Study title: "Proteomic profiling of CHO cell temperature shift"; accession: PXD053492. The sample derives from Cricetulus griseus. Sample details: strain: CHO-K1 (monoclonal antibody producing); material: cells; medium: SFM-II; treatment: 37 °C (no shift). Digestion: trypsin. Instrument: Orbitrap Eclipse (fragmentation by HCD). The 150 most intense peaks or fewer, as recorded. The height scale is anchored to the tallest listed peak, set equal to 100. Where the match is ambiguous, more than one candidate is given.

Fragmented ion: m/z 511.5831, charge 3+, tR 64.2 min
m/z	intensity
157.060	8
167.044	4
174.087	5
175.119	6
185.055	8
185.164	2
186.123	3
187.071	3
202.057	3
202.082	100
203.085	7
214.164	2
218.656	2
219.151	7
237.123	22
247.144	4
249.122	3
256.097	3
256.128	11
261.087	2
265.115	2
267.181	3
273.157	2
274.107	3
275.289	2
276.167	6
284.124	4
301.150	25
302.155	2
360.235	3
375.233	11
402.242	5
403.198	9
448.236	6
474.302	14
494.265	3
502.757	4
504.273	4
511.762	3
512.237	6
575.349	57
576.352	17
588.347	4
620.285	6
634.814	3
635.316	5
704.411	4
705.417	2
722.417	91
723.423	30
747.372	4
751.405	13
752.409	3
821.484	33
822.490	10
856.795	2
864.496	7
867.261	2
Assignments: 175.119 y1; 360.235 y3; 588.347 y5; 751.405 y6; 864.496 y7; 634.814 y11 2+; 265.115 b2; 237.123 a2; 635.316 y11 2+ isotope; 752.409 y6 isotope
Shortlist:
* TYGESMLYLDGKR, 0.90
Formula: C67H105N17O22S
Precursor error: -4.3 ppm
Neutral mass: 1531.727 Da
Order not fixed by the main ion series: T1-Y2, G3-M6, L9-D10, G11-K12
Likely interfering peptide: SNVFTVVTR (2+), giving 202.082 b2; 276.167 y2; 301.150 b3; 375.233 y3; 474.302 y4; 575.349 y5; 722.417 y6; 821.484 y7